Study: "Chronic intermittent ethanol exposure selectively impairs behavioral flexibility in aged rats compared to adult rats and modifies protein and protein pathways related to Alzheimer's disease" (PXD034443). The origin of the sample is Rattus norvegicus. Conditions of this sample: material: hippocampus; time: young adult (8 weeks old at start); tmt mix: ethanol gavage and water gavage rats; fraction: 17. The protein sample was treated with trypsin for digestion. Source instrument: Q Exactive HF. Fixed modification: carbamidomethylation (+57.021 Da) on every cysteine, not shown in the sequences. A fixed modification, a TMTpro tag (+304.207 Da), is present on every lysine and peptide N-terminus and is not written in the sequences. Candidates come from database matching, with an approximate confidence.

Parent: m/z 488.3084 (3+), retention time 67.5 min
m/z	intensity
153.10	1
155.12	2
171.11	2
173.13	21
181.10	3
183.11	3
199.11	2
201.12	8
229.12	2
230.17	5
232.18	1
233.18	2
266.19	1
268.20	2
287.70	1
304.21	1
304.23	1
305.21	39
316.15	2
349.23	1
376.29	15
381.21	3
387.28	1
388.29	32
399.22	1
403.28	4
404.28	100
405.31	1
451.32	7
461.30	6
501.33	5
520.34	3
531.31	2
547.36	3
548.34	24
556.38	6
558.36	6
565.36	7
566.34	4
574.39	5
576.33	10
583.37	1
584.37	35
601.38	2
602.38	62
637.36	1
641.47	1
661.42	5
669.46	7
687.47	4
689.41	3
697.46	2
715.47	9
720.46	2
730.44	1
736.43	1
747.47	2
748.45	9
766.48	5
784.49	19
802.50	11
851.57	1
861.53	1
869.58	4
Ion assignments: 451.32 y1, 548.34 y2, 661.42 y3, 748.45 y4, 861.53 y5, 404.28 b1, 501.33 b2, 602.38 b3, 715.47 b4, 802.50 b5, 531.31 y2-NH3, 730.44 y4-H2O, 584.37 b3-H2O, 697.46 b4-H2O, 784.49 b5-H2O, 376.29 a1, 574.39 a3, 687.47 a4, 171.11 int(PT-CO), 173.13 int(IS-CO), 181.10 int(PT-H2O), 183.11 int(IS-H2O), 199.11 int(PT), 201.12 int(IS), 399.22 int(PTIS), 305.21 whole tag
Peptide: VPTISIN[Ammonia-loss]K 75%
Measured neutral mass: 1461.903 Da